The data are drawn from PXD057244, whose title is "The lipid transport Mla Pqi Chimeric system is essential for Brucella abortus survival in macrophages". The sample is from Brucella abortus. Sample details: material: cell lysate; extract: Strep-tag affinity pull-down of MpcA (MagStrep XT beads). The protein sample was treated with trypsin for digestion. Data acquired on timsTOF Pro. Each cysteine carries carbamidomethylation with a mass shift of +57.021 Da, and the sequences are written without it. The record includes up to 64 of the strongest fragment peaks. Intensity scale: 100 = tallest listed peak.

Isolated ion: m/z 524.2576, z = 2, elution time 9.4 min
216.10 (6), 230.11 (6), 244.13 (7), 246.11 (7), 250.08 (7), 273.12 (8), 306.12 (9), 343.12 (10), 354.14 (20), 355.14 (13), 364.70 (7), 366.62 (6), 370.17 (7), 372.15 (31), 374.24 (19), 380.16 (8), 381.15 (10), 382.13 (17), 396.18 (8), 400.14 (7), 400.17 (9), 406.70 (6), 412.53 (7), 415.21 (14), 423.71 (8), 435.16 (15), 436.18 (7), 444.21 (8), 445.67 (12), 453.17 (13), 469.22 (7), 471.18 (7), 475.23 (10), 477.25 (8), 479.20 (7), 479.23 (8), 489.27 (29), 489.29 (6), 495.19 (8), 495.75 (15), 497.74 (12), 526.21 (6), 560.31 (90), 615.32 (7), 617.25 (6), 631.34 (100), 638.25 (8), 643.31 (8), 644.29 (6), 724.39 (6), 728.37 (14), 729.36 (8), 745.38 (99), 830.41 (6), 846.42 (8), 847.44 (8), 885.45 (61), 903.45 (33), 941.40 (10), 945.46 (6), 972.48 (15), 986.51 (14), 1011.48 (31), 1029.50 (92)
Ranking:
- GSGTNAADINK (prob. 0.99)
PTMs: none | Molecular formula: C41H70N14O18 | Monoisotopic mass: 1046.4993 Da | Precursor mass error: +1.3 ppm | Intensity explained: 47% | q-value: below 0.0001 | Protein match: Signal recognition particle protein (ffh, Q57B63) | Location: 405-415 | Species: Brucella abortus
Identified fragments:
mz,ion
374.24,y3
560.31,y5
631.34,y6
745.38,y7
846.42,y8
423.71,y8²⁺
903.45,y9
495.75,y10²⁺
885.45,y9-H2O
972.48,y10-H2O
400.14,b5-NH3
471.18,b6-NH3
246.11,SGT internal
273.12,GTN internal
372.15,NAAD internal